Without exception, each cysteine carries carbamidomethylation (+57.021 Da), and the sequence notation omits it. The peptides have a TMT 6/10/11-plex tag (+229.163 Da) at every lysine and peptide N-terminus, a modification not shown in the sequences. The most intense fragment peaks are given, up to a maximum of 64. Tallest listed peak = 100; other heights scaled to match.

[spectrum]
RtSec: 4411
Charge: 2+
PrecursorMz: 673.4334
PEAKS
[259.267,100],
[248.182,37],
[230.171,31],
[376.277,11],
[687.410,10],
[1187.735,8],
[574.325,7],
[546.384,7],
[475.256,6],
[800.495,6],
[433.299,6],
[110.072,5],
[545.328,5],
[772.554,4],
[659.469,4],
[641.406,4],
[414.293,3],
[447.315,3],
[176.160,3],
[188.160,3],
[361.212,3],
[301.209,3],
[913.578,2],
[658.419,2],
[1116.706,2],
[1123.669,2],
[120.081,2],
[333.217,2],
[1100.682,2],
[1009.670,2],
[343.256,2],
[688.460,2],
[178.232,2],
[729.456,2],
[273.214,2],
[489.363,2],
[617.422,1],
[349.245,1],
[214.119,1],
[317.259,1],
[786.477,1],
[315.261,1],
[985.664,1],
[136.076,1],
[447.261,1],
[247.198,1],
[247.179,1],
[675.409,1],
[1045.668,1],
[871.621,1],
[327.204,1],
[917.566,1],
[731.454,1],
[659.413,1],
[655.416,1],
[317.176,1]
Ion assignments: 376.277 (y1 +K); 433.299 (y2 +G); 546.384 (y3 +I); 659.469 (y4 +I); 772.554 (y5 +L); 871.621 (y6 +V); 985.664 (y7 +N); 361.212 (b1 +M); 475.256 (b2 +N); 574.325 (b3 +V); 687.410 (b4 +L); 800.495 (b5 +I); 913.578 (b6 +I); 333.217 (a1); 447.261 (a2); 659.413 (a4); 327.204 (NVL internal); 230.171 (cleaved tag)
Top candidate: MNVLIIGK (confidence 0.99)
Chemical formula: C56[13C]8H114N12[15N]2O14S; Precursor error: -3.4 ppm; Intensity explained: 33%; From protein: Phosphoribosylamine--glycine ligase (purD, P12039); Protein's organism: Bacillus subtilis; Precursor neutral mass: 1344.852 Da; Residues the ladder does not order: none

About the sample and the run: Organism of origin: Bacillus subtilis PY79. Digestion: trypsin. The instrument was Orbitrap Fusion.